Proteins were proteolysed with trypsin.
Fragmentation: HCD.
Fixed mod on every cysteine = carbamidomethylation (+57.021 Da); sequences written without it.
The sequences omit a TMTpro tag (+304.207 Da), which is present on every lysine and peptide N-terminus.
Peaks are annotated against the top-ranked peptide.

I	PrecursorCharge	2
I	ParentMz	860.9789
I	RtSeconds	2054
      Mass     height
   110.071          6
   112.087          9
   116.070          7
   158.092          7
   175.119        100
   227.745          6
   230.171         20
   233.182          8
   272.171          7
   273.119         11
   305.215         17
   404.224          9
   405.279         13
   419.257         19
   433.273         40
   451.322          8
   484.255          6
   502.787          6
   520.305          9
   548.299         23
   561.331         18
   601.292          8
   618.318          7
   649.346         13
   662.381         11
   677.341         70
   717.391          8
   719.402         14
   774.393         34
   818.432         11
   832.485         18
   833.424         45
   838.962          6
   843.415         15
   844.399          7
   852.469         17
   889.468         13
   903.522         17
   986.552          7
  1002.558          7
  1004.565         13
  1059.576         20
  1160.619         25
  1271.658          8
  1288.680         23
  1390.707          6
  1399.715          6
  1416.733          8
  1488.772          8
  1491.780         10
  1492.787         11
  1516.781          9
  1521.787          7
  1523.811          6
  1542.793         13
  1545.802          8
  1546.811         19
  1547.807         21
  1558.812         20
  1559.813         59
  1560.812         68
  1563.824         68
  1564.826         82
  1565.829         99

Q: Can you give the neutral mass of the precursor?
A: Mass (neutral) 1719.943 Da, computed as (m/z − 1.00728) × 2.

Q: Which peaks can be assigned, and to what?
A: y1 +R 175.12, y5 618.32, y6 +V 717.39, y7 +T 818.43, y8 +A 889.47, y9 +L 1002.56, y10 +G 1059.58, y11 +T 1160.62, y12 +Q 1288.68, b1 +Q 433.27, b2 +Q 561.33, b3 +T 662.38, b4 +G 719.40, b5 +L 832.49, b6 +A 903.52, b7 +T 1004.57, y1-NH3 158.09, y2-NH3 273.12, y5-NH3 601.29, y12-NH3 1271.66, b7-H2O 986.55, a1 405.28, precursor-NH3(2+) 852.47, R-NH3 immonium 112.09, tag ion 305.22

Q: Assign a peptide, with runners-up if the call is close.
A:
#1 QQTGLATVNTLDR (confidence 99%)

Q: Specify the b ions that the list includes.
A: b1, b2, b3, b4, b5, b6 and b7.

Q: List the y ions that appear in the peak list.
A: y1, y5, y6, y7, y8, y9, y10, y11 and y12.

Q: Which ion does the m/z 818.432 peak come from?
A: Peak at m/z 818.432, assigned y7: the last 7 residues (TVNTLDR), charge 1+.

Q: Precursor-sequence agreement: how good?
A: Error in ppm: -0.4 (calculated m/z 860.9793).